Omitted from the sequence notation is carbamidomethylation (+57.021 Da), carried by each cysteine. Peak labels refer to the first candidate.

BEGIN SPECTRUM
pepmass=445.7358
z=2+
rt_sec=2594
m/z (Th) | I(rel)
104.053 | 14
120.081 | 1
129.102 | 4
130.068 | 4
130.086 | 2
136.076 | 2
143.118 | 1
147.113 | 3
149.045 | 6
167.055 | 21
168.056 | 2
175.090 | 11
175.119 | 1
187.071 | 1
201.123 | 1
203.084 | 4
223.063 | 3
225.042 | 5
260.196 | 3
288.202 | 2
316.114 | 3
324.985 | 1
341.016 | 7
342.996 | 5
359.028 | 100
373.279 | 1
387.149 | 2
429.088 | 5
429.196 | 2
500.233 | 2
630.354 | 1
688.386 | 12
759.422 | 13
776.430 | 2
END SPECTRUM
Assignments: y(1) +K at 147.11, y(2) +L at 260.20, y(3) +I at 373.28, y(6) +GEE at 688.39, y(7) +A at 759.42, b(2) +MA at 203.08, y(1)-H2O at 129.10, y(1)-NH3 at 130.09, a(2) at 175.09, internal GEE at 316.11, internal AGEE at 387.15, internal GEEI at 429.20, imm. M at 104.05
Possible sequences:
  MAGEEILK (very high, 99%)
Precursor mass error: -1.0 ppm; Matched intensity: 30%; Bonds covered: 5 of 7; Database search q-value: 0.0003; Observed mass: 889.457 Da; Stretches of unproven order: G3-E5

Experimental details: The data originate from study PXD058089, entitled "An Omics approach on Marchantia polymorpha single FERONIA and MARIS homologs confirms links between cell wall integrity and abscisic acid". Origin (species): Marchantia polymorpha. Recorded for this sample: run type: fraction series; material: thallus with rhizoids; pooled conditions: Tak-1, Tak-2, Mpfer-1, Mpmri-1; extract: strong cation exchange fractionation; fraction: SCX fraction 5. Peptides were generated by digestion with trypsin. For these measurements the instrument was Q Exactive Plus and fragmentation was done by HCD.